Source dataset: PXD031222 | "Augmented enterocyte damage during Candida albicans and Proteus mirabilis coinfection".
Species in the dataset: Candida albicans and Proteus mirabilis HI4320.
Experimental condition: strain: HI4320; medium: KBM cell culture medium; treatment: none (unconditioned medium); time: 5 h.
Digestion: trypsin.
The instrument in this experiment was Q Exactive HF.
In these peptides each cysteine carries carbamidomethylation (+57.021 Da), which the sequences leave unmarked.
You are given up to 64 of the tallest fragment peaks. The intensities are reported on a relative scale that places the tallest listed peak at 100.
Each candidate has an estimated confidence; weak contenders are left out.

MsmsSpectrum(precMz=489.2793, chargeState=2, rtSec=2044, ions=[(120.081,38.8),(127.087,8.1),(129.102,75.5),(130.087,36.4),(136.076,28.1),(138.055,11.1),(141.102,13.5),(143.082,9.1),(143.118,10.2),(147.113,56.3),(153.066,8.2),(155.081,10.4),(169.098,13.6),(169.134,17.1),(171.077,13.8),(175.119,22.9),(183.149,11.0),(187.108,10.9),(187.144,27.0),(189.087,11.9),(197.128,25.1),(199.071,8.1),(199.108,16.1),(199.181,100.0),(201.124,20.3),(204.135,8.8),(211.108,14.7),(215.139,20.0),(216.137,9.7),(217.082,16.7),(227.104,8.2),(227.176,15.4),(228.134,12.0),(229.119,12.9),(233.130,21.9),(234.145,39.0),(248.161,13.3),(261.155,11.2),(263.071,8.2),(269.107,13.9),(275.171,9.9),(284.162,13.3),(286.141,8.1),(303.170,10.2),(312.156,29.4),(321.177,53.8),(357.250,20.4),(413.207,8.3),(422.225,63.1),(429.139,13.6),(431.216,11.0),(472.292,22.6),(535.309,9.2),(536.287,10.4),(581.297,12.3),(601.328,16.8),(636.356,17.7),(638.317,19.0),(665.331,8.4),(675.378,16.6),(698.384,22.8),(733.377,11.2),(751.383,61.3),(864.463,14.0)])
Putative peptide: LLDTITSSK 0.99
Mods: none; Chemical formula: C42H76N10O16; Theoretical neutral mass: 976.5441 Da; Precursor error: -0.0 ppm; Intensity explained: 44%; Bond coverage: 8 of 8; Order not shown by the fragments: none
Labelled peaks: 129.102 is y1-H2O; 130.087 is y1-NH3; 147.113 is y1; 199.181 is a2; 216.137 is y2-H2O; 227.176 is b2; 234.145 is y2; 303.170 is y3-H2O; 321.177 is y3; 422.225 is y4; 431.216 is internal-DTIT; 535.309 is y5; 636.356 is y6; 733.377 is y7-H2O; 751.383 is y7; 864.463 is y8